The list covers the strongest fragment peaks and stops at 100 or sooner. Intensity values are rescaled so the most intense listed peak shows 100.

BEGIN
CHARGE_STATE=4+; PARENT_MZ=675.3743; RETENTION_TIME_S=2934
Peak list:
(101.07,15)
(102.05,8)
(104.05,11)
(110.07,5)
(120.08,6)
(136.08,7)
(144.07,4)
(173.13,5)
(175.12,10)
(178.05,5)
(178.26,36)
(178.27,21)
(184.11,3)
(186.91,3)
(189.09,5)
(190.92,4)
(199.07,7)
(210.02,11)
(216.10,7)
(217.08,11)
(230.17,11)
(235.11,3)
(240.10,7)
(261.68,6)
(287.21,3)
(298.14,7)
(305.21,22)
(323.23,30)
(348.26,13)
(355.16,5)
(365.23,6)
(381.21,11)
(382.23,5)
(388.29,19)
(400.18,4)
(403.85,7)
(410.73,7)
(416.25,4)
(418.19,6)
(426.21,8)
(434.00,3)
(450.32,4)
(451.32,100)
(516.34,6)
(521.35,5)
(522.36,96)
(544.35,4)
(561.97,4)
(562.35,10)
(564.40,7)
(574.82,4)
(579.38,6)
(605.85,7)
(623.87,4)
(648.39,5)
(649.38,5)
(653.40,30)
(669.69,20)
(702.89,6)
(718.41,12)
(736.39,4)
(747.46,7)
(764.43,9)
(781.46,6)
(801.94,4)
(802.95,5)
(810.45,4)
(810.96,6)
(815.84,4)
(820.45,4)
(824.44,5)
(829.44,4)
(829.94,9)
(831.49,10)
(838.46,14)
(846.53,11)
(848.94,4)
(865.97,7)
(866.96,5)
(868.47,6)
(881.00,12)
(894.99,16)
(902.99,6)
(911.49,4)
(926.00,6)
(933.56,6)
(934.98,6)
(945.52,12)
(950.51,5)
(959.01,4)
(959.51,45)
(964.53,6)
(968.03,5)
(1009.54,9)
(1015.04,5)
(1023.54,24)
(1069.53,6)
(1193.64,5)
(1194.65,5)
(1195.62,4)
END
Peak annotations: 451.32 [y(1)], 522.36 [y(2)], 261.68 [y(2)++], 653.40 [y(3)], 781.46 [y(4)], 810.96 [y(12)++], 217.08 [b(2)], 964.53 [b(6)], 702.89 [b(10)++], 838.46 [b(13)++], 894.99 [b(14)++], 959.51 [b(15)++], 1023.54 [b(16)++], 764.43 [y(4)-NH3], 199.07 [b(2)-H2O], 298.14 [b(3)-H2O], 831.49 [b(5)-H2O], 416.25 [b(5)-H2O++], 829.44 [b(13)-H2O++], 829.94 [b(13)-NH3++], 950.51 [b(15)-H2O++], 1015.04 [b(16)-NH3++], 189.09 [a(2)], 400.18 [DNGI internal], 649.38 [TK(tmtpro)D internal], 101.07 [imm Q], 102.05 [imm E], 104.05 [imm M], 305.21 [cleaved tag]
Possible identities: {"DTVTK(tmtpro)DNGIRPSSLEQMAK(tmtpro)": "99%"}
PTMs: a TMTpro tag on K5 and a TMTpro tag on K19
Formula: C102[13C]14H198N28[15N]4O38S
Calculated mass: 2697.4617 Da
Precursor error: +2.4 ppm
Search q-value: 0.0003
Species: Mus musculus
Precursor neutral mass: 2697.468 Da
Order not shown by the fragments: D1-T2, V3-D6, G8-R10, P11-S13

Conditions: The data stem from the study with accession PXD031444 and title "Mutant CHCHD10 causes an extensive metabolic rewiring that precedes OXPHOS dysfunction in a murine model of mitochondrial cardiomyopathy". The sample material stems from Mus musculus. Sample details: material: heart. Digested with trypsin. The mass spectrometer used was Orbitrap Fusion Lumos, with HCD as the fragmentation method.